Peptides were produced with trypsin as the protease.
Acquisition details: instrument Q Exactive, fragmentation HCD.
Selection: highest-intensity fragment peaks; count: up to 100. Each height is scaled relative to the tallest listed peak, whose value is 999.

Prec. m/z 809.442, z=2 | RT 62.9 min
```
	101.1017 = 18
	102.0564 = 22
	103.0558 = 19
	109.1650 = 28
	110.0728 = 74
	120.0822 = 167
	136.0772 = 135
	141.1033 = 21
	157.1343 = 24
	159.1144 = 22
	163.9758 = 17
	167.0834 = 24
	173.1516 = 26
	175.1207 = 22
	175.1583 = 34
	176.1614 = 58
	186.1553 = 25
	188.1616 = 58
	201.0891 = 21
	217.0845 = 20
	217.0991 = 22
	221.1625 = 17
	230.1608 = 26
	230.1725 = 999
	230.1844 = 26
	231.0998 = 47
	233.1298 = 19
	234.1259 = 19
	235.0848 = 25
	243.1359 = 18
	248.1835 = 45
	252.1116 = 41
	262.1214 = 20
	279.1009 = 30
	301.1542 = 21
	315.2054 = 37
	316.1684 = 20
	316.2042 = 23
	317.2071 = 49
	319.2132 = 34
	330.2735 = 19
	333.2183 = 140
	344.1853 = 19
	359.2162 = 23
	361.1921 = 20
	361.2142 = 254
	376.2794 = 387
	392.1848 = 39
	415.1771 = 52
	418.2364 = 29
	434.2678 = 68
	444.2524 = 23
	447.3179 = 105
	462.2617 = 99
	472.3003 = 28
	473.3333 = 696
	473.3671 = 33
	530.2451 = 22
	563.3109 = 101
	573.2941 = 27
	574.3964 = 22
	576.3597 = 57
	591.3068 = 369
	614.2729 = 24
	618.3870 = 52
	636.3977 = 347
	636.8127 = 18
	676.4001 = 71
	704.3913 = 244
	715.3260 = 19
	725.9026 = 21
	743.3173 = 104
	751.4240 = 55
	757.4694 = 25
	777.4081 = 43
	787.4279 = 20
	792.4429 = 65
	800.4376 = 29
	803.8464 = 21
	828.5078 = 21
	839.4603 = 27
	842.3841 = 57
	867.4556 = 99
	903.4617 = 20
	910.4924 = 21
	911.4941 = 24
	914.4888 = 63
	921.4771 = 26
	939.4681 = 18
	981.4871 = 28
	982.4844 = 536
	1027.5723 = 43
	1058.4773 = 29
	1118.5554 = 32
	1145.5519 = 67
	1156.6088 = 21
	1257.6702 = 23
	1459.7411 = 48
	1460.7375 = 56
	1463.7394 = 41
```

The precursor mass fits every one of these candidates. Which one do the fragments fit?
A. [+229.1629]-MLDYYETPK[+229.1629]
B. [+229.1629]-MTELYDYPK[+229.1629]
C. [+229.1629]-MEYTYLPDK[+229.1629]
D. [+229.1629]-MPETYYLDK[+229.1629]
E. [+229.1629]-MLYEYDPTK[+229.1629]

The peptide is [+229.1629]-MTELYDYPK[+229.1629] (B). Matches among the b and y ions: 5 for A, 15 for B, 3 for C, 3 for D and 3 for E.

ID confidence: 99%
Peak labels: imm E at 102.0564 | imm Y at 136.0772 | intact tag at 230.1725 | int TE at 231.0998 | int EL at 243.1359 | int YD at 279.1009 | a1 at 333.2183 | int TEL at 344.1853 | b1 at 361.2142 | y1 at 376.2794 | int LYD at 392.1848 | a2 at 434.2678 | b2-H2O at 444.2524 | b2 at 462.2617 | y2 at 473.3333 | a3 at 563.3109 | b3-H2O at 573.2941 | b3 at 591.3068 | y3-H2O at 618.3870 | y3 at 636.3977 | a4 at 676.4001 | b4 at 704.3913 | y4 at 751.4240 | parent-H2O 2+ at 800.4376 | a5 at 839.4603 | b5 at 867.4556 | y5 at 914.4888 | b6 at 982.4844 | y6 at 1027.5723 | b7 at 1145.5519 | y7 at 1156.6088 | y8 at 1257.6702